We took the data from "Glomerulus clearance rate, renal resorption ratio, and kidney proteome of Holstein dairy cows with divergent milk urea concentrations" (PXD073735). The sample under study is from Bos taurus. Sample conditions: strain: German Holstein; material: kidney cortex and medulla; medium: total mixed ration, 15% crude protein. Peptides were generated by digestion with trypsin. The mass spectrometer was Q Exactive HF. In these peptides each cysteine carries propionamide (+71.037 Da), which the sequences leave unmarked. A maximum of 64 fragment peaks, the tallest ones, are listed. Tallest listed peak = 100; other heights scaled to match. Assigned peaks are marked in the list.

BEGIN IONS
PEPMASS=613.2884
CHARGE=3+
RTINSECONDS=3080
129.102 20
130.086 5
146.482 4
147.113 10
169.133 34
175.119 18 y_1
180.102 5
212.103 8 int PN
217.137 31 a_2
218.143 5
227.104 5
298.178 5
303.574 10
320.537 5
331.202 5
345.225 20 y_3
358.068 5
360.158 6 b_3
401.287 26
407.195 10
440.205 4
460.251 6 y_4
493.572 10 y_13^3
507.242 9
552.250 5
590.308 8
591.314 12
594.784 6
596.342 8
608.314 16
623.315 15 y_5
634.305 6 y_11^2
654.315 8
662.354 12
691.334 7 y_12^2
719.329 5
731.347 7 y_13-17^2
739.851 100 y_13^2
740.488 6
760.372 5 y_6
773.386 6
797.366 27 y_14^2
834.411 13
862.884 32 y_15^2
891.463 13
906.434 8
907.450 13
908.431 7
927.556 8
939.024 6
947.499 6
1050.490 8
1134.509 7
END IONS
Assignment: IMDPNIVGSEHYDVAR + a sodium ion in place of a proton (+21.982 Da) (site open)
Confidence: fairly confident, 90%
Measured neutral mass: 1836.843 Da